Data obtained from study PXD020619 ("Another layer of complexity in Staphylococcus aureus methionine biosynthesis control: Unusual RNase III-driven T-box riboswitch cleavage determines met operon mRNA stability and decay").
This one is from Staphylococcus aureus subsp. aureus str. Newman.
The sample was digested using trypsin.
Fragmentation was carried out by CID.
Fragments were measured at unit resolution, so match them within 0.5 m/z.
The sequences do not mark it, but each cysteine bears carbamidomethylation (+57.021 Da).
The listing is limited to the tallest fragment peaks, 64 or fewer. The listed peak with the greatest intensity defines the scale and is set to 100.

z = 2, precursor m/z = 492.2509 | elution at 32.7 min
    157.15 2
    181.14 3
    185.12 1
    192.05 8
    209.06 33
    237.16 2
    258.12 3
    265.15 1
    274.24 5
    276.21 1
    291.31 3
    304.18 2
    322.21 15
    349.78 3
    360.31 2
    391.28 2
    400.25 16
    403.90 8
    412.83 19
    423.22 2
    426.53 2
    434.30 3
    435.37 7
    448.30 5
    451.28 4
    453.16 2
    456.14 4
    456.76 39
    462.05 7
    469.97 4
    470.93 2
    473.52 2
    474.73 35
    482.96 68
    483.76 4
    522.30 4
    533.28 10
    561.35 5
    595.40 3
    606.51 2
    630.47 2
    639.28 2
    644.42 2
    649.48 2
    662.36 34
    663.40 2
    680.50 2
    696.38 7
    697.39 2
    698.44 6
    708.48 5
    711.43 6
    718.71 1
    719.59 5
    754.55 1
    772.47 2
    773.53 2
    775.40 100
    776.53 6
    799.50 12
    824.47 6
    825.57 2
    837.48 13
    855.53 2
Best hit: AHIEAWEK [99%]
Mods: none; Monoisotopic mass: 982.4872 Da; Error: +0.0 ppm; Matched intensity: 61%; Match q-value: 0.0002; Taxon: Staphylococcus aureus; Order not fixed by the main ion series: none
Annotated peaks:
    157.15 2 = ?
    181.14 3 = a(2)
    185.12 1 = ?
    192.05 8 = b(2)-NH3
    209.06 33 = b(2)
    237.16 2 = ?
    258.12 3 = ?
    265.15 1 = ?
    274.24 5 = ?
    276.21 1 = y(2)
    291.31 3 = ?
    304.18 2 = ?
    322.21 15 = b(3)
    349.78 3 = ?
    360.31 2 = ?
    391.28 2 = ?
    400.25 16 = ?
    403.90 8 = ?
    412.83 19 = ?
    423.22 2 = ?
    426.53 2 = ?
    434.30 3 = ?
    435.37 7 = ?
    448.30 5 = ?
    451.28 4 = b(4)
    453.16 2 = ?
    456.14 4 = ?
    456.76 39 = y(7)(2+)
    462.05 7 = ?
    469.97 4 = ?
    470.93 2 = ?
    473.52 2 = ?
    474.73 35 = ?
    482.96 68 = precursor-H2O(2+)
    483.76 4 = ?
    522.30 4 = b(5)
    533.28 10 = y(4)
    561.35 5 = ?
    595.40 3 = ?
    606.51 2 = ?
    630.47 2 = ?
    639.28 2 = ?
    644.42 2 = ?
    649.48 2 = ?
    662.36 34 = y(5)
    663.40 2 = y(5) isotope
    680.50 2 = ?
    696.38 7 = ?
    697.39 2 = ?
    698.44 6 = ?
    708.48 5 = b(6)
    711.43 6 = ?
    718.71 1 = ?
    719.59 5 = ?
    754.55 1 = ?
    772.47 2 = ?
    773.53 2 = ?
    775.40 100 = y(6)
    776.53 6 = y(6) isotope
    799.50 12 = ?
    824.47 6 = ?
    825.57 2 = ?
    837.48 13 = b(7)
    855.53 2 = ?